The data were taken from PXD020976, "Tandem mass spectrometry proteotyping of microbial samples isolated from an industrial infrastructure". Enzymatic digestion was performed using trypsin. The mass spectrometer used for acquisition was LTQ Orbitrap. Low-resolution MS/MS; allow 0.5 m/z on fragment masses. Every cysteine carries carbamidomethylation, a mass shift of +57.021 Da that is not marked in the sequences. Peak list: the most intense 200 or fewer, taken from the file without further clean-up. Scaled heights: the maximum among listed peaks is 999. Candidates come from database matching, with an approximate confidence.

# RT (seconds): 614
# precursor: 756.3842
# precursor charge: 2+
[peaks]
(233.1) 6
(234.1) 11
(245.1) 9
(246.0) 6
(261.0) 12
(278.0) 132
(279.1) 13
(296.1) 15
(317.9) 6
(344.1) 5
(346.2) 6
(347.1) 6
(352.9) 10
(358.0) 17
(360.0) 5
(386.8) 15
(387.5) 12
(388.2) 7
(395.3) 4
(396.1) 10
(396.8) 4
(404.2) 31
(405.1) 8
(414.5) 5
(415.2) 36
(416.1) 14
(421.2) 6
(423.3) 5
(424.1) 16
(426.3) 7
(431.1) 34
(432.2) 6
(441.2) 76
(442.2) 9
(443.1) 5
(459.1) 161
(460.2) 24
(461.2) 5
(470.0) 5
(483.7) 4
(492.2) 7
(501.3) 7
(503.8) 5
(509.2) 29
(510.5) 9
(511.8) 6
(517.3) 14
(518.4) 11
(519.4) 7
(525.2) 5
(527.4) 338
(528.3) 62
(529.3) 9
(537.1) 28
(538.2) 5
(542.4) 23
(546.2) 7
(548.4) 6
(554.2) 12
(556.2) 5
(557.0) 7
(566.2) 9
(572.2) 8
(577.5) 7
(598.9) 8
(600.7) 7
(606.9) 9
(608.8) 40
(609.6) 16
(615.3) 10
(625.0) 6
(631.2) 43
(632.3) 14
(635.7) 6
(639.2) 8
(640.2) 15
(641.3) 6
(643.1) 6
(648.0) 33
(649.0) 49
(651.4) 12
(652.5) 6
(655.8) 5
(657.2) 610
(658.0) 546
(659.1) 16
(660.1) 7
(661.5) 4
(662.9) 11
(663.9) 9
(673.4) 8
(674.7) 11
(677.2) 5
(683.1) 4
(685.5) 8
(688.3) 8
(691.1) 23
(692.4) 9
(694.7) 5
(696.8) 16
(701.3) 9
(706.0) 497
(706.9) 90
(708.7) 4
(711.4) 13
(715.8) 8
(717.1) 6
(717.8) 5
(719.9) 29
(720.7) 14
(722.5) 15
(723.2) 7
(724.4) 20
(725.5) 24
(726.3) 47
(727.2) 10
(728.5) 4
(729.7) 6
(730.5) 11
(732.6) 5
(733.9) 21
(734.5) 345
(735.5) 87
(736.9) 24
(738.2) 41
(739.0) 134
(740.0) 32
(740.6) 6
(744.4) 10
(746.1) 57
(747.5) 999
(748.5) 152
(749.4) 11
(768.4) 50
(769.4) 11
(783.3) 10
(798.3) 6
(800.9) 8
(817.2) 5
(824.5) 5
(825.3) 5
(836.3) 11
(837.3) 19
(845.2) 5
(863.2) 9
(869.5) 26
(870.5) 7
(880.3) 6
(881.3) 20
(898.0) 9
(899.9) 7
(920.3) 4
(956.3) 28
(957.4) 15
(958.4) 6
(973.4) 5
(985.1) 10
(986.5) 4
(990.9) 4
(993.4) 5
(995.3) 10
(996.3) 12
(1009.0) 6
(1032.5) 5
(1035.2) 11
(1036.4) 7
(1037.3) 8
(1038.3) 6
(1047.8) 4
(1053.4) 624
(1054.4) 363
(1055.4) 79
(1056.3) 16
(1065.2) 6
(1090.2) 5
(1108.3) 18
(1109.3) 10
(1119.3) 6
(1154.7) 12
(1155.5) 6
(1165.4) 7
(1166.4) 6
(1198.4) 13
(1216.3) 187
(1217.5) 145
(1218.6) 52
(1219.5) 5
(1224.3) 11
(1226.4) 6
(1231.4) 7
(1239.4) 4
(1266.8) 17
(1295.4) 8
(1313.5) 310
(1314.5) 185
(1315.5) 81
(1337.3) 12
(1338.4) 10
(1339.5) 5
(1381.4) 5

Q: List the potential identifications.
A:
1. TPPYPSTHNLGTAR (very high, 99%)

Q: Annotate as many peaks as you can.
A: y4 (404.2), y6 (631.2), y7 (768.4), y8 (869.5), y9 (956.3), y10 (1053.4), y10++ (527.4), y11 (1216.3), y11++ (608.8), y12 (1313.5), y12++ (657.2), y13++ (706.0), b4 (459.1), b3-H2O (278.0), b4-H2O (441.2), b7-H2O (726.3), a4 (431.1), parent-H2O++ (747.5), y4 isotope (405.1), b4-H2O isotope (442.2), b4 isotope (460.2), y6 isotope (632.3), b7-H2O isotope (727.2), y7 isotope (769.4), y8 isotope (870.5), y9 isotope (957.4), y10 isotope (1054.4), y11 isotope (1217.5), y12 isotope (1314.5)

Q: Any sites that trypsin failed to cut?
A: It has none.